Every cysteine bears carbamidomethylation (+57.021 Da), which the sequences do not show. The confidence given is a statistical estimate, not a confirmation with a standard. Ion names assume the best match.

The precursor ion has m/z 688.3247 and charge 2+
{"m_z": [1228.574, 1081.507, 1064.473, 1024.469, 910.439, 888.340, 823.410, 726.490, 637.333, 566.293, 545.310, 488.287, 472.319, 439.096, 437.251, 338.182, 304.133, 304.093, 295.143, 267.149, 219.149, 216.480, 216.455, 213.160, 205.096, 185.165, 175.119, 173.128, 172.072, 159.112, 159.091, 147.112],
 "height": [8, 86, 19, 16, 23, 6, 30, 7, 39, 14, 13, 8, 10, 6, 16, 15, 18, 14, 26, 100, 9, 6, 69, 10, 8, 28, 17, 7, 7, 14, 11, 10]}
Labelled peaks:
175.119,y1 +R
338.182,y2 +Y
437.251,y3 +V
566.293,y4 +E
637.333,y5 +A
823.410,y6 +W
910.439,y7 +S
1081.507,y9 +GN
1228.574,y10 +F
295.143,b2 +FF
1064.473,y9-NH3
267.149,a2
172.072,int. GN
205.096,int. FG
159.091,immonium W
Peptide candidates:
1. FFGNSWAEVYR - 0.99
Theoretical neutral mass: 1374.6357 Da | Explained intensity: 63% | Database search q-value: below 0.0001

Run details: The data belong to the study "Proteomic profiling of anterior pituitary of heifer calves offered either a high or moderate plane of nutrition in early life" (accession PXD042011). This sample is of Bos taurus origin. Conditions of this sample: material: anterior pituitary; time: 21 weeks of age. Digestion enzyme: trypsin. How were the spectra acquired? On Q Exactive HF, using HCD.